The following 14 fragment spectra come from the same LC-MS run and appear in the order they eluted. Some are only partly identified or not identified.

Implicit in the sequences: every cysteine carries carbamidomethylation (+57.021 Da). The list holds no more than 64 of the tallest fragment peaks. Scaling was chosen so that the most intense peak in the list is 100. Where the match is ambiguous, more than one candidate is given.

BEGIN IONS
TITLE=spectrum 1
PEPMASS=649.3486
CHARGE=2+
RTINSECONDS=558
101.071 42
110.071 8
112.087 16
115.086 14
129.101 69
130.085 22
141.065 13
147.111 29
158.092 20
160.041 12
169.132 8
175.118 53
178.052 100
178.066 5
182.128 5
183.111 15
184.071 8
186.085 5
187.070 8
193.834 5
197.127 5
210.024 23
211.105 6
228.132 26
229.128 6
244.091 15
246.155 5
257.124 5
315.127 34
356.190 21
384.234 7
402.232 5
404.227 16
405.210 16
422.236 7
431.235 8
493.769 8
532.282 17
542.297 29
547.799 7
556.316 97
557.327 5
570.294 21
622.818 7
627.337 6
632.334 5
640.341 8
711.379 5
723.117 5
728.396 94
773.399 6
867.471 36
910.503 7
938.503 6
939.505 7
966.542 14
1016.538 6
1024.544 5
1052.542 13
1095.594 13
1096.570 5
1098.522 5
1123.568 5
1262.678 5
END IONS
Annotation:
* 101.07 = Q immonium
* 112.09 = R-NH3 immonium
* 158.09 = y1-NH3+
* 169.13 = PV-CO internal
* 175.12 = y1+
* 186.09 = AN internal
* 187.07 = b2+
* 197.13 = PV internal
* 228.13 = QV internal
* 229.13 = y2-NH3+
* 244.09 = DQ internal
* 246.16 = y2+
* 257.12 = ANA internal
* 315.13 = b3+
* 356.19 = y7-NH3++
* 384.23 = QVR internal
* 431.24 = y4+
* 532.28 = y5+
* 547.80 = y10-NH3++
* 556.32 = y10++
* 570.29 = b5+
* 640.34 = p-H2O++
* 711.38 = y7-NH3+
* 728.40 = y7+
* 867.47 = b8+
* 910.50 = a9+
* 938.50 = b9+
* 939.51 = b9+ M+1
* 966.54 = y9-NH3+
* 1024.54 = a10+
* 1052.54 = b10+
* 1123.57 = b11+
Proposed peptides:
  ADQVRPVTANAR: 99%

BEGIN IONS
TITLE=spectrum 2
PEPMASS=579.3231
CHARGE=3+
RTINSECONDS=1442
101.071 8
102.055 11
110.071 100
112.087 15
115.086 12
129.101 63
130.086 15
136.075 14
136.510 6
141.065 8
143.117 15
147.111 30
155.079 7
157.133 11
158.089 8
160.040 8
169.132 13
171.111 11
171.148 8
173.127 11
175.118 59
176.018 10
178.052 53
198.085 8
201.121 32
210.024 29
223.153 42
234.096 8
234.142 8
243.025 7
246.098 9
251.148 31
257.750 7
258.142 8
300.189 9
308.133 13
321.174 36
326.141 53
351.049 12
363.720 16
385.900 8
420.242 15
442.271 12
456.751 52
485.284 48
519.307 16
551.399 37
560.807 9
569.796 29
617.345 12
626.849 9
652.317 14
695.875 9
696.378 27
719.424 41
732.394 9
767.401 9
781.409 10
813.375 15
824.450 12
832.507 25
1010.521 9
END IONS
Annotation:
* 101.07 = Q immonium
* 102.06 = E immonium
* 112.09 = R-NH3 immonium
* 141.07 = b2-H2O+
* 158.09 = y1-NH3+
* 175.12 = y1+
* 198.09 = b3-H2O+
* 234.14 = b5-H2O++
* 258.14 = SGI internal
* 363.72 = y6++
* 442.27 = y4+
* 456.75 = y8++
* 485.28 = b5+
* 569.80 = y10++
* 617.35 = y11-H2O++
* 695.88 = y12-NH3++
* 696.38 = b13++
* 781.41 = b15++
* 824.45 = b8+
* 1010.52 = b10+
Proposed peptides:
  ASGIRLPEGERQPVAR: 90%

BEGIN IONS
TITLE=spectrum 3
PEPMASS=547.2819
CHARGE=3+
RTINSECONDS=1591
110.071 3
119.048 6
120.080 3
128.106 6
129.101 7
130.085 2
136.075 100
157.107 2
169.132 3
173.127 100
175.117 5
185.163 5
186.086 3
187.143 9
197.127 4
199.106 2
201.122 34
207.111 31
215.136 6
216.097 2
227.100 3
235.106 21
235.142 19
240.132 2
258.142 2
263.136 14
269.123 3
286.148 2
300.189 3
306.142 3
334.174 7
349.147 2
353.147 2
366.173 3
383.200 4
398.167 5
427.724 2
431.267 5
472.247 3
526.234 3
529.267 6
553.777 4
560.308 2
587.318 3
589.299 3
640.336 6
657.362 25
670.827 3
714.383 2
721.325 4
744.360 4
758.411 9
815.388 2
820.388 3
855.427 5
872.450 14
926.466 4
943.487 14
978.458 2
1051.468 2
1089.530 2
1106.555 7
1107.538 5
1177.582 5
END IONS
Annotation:
* 129.10 = y1-H2O+
* 130.09 = y1-NH3+
* 136.08 = Y immonium
* 173.13 = a2+
* 186.09 = AN internal
* 199.11 = TP internal
* 201.12 = b2+
* 207.11 = YA-CO internal
* 216.10 = NT internal
* 227.10 = PE internal
* 235.11 = YA internal
* 235.14 = VY-CO internal
* 258.14 = y2-NH3+
* 263.14 = VY internal
* 286.15 = ER internal
* 300.19 = b3+
* 306.14 = AYA internal
* 334.17 = VYA internal
* 349.15 = YAN internal
* 383.20 = PER internal
* 398.17 = YAY internal
* 427.72 = y7-H2O++
* 431.27 = y3+
* 472.25 = y8++
* 553.78 = y9++
* 560.31 = y4+
* 589.30 = y10++
* 640.34 = y5-NH3+
* 657.36 = y5+
* 670.83 = y11++
* 758.41 = y6+
* 855.43 = y7-NH3+
* 872.45 = y7+
* 926.47 = y8-NH3+
* 943.49 = y8+
* 1089.53 = y9-NH3+
* 1106.56 = y9+
* 1177.58 = y10+
Proposed peptides:
  SLVYAYANTPERQK: 99%

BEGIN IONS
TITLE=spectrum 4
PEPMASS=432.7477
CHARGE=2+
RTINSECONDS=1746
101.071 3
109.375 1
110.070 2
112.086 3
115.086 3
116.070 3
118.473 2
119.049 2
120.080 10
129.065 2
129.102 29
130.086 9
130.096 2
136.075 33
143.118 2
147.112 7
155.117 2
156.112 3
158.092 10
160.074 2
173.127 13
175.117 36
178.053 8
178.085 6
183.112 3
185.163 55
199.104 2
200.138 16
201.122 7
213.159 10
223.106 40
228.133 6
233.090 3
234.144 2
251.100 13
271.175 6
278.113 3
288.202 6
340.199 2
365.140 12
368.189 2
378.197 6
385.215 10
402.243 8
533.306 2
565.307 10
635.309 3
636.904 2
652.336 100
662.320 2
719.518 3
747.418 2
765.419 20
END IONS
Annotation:
* 112.09 = R-NH3 immonium
* 136.08 = Y immonium
* 158.09 = y1-NH3+
* 173.13 = LS-CO internal
* 175.12 = y1+
* 183.11 = LS-H2O internal
* 185.16 = a2+
* 200.14 = NI-CO internal
* 201.12 = LS internal
* 213.16 = b2+
* 223.11 = SY-CO internal
* 228.13 = NI internal
* 233.09 = SY-H2O internal
* 251.10 = SY internal
* 271.18 = y2-NH3+
* 278.11 = YN internal
* 288.20 = y2+
* 365.14 = SYN internal
* 385.22 = y3-NH3+
* 402.24 = y3+
* 565.31 = y4+
* 635.31 = y5-NH3+
* 652.34 = y5+
* 765.42 = y6+
Proposed peptides:
  VLSYNIR: 99%

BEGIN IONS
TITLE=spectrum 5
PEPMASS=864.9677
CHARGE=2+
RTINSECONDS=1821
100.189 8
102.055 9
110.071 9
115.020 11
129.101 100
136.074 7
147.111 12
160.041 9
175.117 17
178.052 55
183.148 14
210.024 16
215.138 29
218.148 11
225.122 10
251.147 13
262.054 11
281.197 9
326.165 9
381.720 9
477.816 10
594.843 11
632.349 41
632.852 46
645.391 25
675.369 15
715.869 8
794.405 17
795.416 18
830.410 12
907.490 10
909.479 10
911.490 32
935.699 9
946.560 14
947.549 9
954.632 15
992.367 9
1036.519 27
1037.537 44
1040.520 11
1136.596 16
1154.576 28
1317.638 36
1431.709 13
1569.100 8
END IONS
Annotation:
* 110.07 = H immonium
* 136.07 = Y immonium
* 175.12 = y1+
* 281.20 = b3-H2O+
* 675.37 = y6+
* 715.87 = y13++
* 911.49 = y8+
* 1037.54 = b10-NH3+
* 1154.58 = y11+
* 1317.64 = y12+
Proposed peptides:
  KAVLYGADHVSLQTAR: 90%

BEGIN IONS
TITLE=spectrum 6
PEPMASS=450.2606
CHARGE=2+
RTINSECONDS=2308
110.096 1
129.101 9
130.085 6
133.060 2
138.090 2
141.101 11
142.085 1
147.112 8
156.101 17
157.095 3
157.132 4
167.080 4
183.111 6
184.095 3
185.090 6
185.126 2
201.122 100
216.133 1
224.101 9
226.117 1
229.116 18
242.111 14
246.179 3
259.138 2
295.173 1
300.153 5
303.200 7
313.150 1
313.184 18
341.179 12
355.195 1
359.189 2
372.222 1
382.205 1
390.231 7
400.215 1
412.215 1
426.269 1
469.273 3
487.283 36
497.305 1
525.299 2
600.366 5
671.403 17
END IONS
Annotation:
* 129.10 = y1-H2O+
* 130.09 = y1-NH3+
* 147.11 = y1+
* 157.10 = GV internal
* 157.13 = IA-CO internal
* 167.08 = PS-H2O internal
* 185.09 = PS internal
* 185.13 = IA internal
* 201.12 = a2+
* 224.10 = PSG-H2O internal
* 229.12 = b2+
* 242.11 = PSG internal
* 246.18 = y2+
* 300.15 = b3+
* 303.20 = y3+
* 341.18 = PSGV internal
* 355.20 = LPSG internal
* 372.22 = y4-H2O+
* 390.23 = y4+
* 469.27 = y5-H2O+
* 487.28 = y5+
* 600.37 = y6+
* 671.40 = y7+
Proposed peptides:
  DIALPSGVK: 99%

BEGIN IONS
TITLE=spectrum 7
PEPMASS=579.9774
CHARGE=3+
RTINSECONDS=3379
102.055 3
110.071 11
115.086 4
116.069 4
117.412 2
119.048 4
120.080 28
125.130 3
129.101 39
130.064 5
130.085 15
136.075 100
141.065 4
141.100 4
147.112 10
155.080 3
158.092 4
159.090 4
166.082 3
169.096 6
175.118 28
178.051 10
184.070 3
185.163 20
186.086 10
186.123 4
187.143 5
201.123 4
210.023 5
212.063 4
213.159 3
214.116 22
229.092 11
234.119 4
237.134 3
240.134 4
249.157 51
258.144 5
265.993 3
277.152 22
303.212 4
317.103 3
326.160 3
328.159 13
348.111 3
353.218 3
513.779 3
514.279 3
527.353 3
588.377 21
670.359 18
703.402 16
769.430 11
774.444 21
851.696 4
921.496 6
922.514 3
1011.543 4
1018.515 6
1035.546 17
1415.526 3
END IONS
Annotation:
* 120.08 = F immonium
* 136.08 = Y immonium
* 158.09 = y1-NH3+
* 175.12 = y1+
* 185.16 = LV-CO internal
* 186.12 = VN-CO internal
* 213.16 = LV internal
* 214.12 = VN internal
* 229.09 = NN internal
* 249.16 = a2+
* 277.15 = b2+
* 303.21 = y2+
* 328.16 = VNN internal
* 588.38 = y5+
* 703.40 = y6+
* 774.44 = y7+
* 921.50 = y8+
* 1018.52 = y9-NH3+
* 1035.55 = y9+
Proposed peptides:
  YLVNNVNFADSVVKR: 90%

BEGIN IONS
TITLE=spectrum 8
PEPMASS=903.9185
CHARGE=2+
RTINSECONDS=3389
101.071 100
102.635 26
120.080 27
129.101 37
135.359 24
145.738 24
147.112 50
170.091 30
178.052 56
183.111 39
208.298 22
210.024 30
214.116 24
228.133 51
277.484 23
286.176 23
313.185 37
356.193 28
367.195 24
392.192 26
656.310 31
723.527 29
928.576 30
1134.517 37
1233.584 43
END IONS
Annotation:
* 101.07 = Q immonium
* 129.10 = y1-H2O+
* 147.11 = y1+
* 228.13 = b2+
* 356.19 = b3+
* 392.19 = y3+
* 1233.58 = y10+
Proposed peptides:
  INQSMDDIQQLENMK: 90%

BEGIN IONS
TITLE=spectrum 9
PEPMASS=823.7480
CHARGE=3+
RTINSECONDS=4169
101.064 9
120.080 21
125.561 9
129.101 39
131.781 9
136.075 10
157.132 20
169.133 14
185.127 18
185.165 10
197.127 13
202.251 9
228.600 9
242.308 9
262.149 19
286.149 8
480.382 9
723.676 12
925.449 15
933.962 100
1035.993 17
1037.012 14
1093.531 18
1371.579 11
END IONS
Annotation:
* 120.08 = F immonium
* 136.08 = Y immonium
* 157.13 = a2+
* 169.13 = PV-CO internal
* 185.13 = b2+
* 197.13 = PV internal
* 262.15 = y2+
* 286.15 = RE internal
* 925.45 = y16-NH3++
* 933.96 = y16++
* 1093.53 = y19++
Proposed peptides:
  LAVDGFPVLGAAKDREYEFESR: 60%

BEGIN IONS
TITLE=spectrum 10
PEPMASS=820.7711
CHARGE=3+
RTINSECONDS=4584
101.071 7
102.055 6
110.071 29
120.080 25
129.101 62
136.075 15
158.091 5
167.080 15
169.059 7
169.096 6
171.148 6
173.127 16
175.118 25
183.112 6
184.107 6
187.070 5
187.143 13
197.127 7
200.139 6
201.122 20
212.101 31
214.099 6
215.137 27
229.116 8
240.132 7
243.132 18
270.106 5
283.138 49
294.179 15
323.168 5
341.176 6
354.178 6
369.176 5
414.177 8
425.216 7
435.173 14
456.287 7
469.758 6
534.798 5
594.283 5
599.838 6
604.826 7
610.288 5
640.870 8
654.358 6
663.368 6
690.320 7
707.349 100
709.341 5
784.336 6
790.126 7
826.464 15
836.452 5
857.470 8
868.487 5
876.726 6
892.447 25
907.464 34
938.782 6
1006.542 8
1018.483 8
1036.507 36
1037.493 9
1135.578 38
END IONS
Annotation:
* 101.07 = Q immonium
* 102.06 = E immonium
* 120.08 = F immonium
* 129.10 = y1-H2O+
* 183.11 = b2-NH3+
* 200.14 = b2+
* 283.14 = PNA internal
* 294.18 = y2+
* 354.18 = y6++
* 414.18 = PNAM internal
* 425.22 = y3+
* 456.29 = b4+
* 534.80 = b10++
* 604.83 = b12-H2O++
* 610.29 = y5+
* 654.36 = b13-H2O++
* 663.37 = b13++
* 690.32 = y6-NH3+
* 707.35 = y6+
* 826.46 = b8+
* 868.49 = b17-H2O++
* 907.46 = y8+
* 1018.48 = y9-H2O+
* 1036.51 = y9+
* 1135.58 = y10+
Proposed peptides:
  AKKQGAIEIEGTVVESLPNAMFK: 90%

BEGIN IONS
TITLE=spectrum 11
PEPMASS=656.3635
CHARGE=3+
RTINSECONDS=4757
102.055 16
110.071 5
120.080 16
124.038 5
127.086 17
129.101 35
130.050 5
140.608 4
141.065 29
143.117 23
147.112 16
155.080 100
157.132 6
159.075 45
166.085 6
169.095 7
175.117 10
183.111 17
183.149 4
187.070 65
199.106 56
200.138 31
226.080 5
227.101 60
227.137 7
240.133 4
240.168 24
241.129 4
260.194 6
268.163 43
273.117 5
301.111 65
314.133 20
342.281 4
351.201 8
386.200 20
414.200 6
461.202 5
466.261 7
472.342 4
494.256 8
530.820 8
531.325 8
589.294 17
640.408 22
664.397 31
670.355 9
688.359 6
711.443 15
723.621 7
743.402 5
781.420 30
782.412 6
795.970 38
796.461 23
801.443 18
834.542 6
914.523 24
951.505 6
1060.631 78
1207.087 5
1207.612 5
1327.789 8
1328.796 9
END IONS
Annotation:
* 102.06 = E immonium
* 120.08 = F immonium
* 129.10 = y1-H2O+
* 147.11 = y1+
* 159.08 = a2+
* 187.07 = b2+
* 260.19 = y2+
* 268.16 = PGI internal
* 273.12 = a3+
* 301.11 = b3+
* 314.13 = PES internal
* 386.20 = a4+
* 414.20 = b4+
* 461.20 = PESF internal
* 472.34 = y4+
* 494.26 = PEPGI internal
* 530.82 = y9++
* 531.33 = y9++ M+1
* 589.29 = PESFK internal
* 664.40 = y12++
* 688.36 = PESFKV internal
* 834.54 = y7+
* 1060.63 = y9+
* 1327.79 = y12+
* 1328.80 = y12+ M+1
Proposed peptides:
  GENIPEPGIPESFKVLIK: 99%

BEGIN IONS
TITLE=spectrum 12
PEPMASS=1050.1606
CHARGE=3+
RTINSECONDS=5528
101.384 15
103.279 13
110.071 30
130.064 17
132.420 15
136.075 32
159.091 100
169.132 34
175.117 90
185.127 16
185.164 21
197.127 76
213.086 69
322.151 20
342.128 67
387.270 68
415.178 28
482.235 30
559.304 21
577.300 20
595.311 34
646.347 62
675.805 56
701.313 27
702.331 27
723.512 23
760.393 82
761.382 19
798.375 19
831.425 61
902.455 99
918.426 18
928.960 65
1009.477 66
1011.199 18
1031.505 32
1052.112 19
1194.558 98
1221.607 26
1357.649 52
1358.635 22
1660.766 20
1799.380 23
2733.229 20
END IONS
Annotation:
* 110.07 = H immonium
* 136.08 = Y immonium
* 159.09 = W immonium
* 175.12 = y1+
* 185.13 = LA internal
* 213.09 = DP internal
* 342.13 = PDE internal
* 387.27 = y3+
* 415.18 = PTTD internal
* 482.24 = b5+
* 577.30 = b6-H2O+
* 595.31 = b6+
* 646.35 = y6+
* 675.81 = b13++
* 760.39 = y7+
* 831.43 = y8+
* 902.46 = y9+
* 1009.48 = b10+
* 1031.51 = y10+
* 1194.56 = y11+
* 1357.65 = y12+
Proposed peptides:
  SVGHTLPTTDPDELAAWYYEAANSGDLVR: 90%

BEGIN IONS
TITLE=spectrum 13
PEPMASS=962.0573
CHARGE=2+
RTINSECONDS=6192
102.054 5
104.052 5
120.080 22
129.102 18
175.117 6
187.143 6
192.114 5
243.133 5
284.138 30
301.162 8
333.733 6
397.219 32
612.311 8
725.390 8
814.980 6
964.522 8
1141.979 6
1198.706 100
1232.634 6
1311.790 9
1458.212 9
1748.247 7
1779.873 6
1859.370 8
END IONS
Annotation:
* 175.12 = y1+
* 397.22 = PWL internal
* 612.31 = b6+
* 725.39 = b7+
* 1198.71 = y12+
* 1311.79 = y13+
Proposed peptides:
  GASPWLLPTVATAAVSLLR: 60%

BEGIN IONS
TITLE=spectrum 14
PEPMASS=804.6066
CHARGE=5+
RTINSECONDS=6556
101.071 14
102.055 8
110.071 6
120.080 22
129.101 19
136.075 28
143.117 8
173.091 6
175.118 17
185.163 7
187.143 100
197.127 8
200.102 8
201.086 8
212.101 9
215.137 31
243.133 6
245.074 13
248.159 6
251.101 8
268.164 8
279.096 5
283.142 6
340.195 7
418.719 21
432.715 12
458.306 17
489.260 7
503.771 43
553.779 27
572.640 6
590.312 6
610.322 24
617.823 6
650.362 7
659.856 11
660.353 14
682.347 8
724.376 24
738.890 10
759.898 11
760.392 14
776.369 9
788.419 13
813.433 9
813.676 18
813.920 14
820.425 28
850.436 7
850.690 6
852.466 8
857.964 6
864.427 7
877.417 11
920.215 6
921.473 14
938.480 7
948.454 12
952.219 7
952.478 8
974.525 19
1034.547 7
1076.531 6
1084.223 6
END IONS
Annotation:
* 101.07 = Q immonium
* 102.06 = E immonium
* 110.07 = H immonium
* 120.08 = F immonium
* 136.08 = Y immonium
* 175.12 = y1+
* 187.14 = a2+
* 197.13 = b2-H2O+
* 215.14 = b2+
* 340.20 = PNK internal
* 458.31 = y4+
* 503.77 = y8++
* 617.82 = y10++
* 682.35 = y11++
* 738.89 = y12++
* 788.42 = y13++
* 852.47 = y14++
* 974.53 = y16++
* 1084.22 = y27+++
Proposed peptides:
  TLEDYFPNKVHQQEVNEPFKVLELDNRYDVIAR: 90%

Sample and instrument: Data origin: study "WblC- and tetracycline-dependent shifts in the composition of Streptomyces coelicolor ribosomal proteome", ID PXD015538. The sample was taken from Streptomyces coelicolor A3(2). YEME cultures treated with 0.25 µg/ml tetracycline for 2 h; 70S ribosomes purified by sucrose gradient, urea denatured, reduced, alkylated, trypsin digested, C18 cleaned; nanoLC C18 100 min gradient, Q Exactive HCD, label-free quantification in MaxQuant. Experimental condition: strain: A3(2); material: 70S ribosome fraction; genotype: wild type; treatment: untreated. Protein cleavage by trypsin. Acquisition: HCD on Q Exactive.